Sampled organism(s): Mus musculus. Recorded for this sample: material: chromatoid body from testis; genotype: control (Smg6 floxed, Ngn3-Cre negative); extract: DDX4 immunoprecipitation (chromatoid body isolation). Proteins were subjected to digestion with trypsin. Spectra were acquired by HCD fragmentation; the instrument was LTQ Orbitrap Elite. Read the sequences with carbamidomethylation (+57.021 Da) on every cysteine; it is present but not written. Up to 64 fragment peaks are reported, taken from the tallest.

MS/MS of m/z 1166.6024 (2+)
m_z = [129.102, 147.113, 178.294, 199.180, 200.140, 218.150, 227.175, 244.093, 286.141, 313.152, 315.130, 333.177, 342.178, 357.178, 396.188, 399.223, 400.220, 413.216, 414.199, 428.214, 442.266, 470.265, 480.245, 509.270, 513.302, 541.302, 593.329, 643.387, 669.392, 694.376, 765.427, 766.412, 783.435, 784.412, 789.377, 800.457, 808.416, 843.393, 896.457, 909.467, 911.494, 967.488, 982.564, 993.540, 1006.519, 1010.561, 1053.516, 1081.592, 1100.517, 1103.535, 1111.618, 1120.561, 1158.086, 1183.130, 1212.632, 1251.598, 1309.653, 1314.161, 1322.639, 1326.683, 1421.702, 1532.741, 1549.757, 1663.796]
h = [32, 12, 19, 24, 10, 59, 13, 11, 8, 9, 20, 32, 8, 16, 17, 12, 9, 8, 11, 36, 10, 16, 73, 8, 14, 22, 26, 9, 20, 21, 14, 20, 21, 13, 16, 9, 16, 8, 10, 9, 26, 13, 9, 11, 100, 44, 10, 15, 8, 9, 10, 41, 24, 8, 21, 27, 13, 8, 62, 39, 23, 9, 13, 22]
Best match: LIGDAAKNQVAMNPTNTIFDAK
Probability correct: 99%
Other contenders: n/a
Mods: none
Molecular formula: C101H166N28O33S
Explained intensity: 86%
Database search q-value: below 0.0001
Neutral mass: 2331.190 Da
Order not shown by the fragments: G3-D4
Matched peaks: y(1) = 147.113, y(2) = 218.150, y(3) = 333.177, y(4) = 480.245, y(5) = 593.329, y(6) = 694.376, y(7) = 808.416, y(8) = 909.467, y(9) = 1006.519, y(10) = 1120.561, y(11) = 1251.598, y(12) = 1322.639, y(13) = 1421.702, y(14) = 1549.757, y(15) = 1663.796, y(16)++ = 896.457, y(18)++ = 967.488, y(20)++ = 1053.516, b(2) = 227.175, b(4) = 399.223, b(5) = 470.265, b(6) = 541.302, b(7) = 669.392, b(8) = 783.435, b(9) = 911.494, b(10) = 1010.561, b(11) = 1081.592, b(12) = 1212.632, b(13) = 1326.683, y(1)-H2O = 129.102, y(2)-H2O = 200.140, y(10)-NH3 = 1103.535, y(14)-NH3 = 1532.741, b(8)-H2O = 765.427, b(8)-NH3 = 766.412, b(10)-NH3 = 993.540, b(13)-NH3 = 1309.653, a(2) = 199.180, a(5) = 442.266, a(6) = 513.302, a(10) = 982.564, precursor-NH3++ = 1158.086, int(GDA) = 244.093, int(IGD) = 286.141, int(NPT) = 313.152, int(GDAA) = 315.130, int(NQV) = 342.178, int(IGDA) = 357.178, int(NQVA) = 413.216, int(PTNT) = 414.199